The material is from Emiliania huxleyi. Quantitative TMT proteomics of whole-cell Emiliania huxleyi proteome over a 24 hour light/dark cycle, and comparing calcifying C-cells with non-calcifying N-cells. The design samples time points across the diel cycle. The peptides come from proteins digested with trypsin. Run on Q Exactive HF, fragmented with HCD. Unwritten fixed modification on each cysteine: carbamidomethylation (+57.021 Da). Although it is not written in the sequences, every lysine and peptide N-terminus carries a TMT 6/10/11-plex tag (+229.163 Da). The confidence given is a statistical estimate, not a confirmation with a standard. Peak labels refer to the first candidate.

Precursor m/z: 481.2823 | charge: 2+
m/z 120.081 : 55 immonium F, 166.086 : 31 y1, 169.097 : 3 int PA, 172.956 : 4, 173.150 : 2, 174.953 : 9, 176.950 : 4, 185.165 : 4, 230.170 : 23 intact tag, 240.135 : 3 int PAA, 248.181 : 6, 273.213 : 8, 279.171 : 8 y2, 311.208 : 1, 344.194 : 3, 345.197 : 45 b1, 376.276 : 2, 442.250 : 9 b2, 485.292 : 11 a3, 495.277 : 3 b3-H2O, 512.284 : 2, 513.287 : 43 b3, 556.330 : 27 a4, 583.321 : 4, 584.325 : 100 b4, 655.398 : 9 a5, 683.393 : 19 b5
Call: DPAAVLF
Conf.: 0.99
Modified residues: only the fixed ones
Monoisotopic mass: 960.5483 Da
Intensity explained: 88%
Backbone bonds with an ion: 6 of 6
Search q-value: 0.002
Observed mass: 960.550 Da
Specificity: one end was not made by the enzyme
Stretches of unproven order: none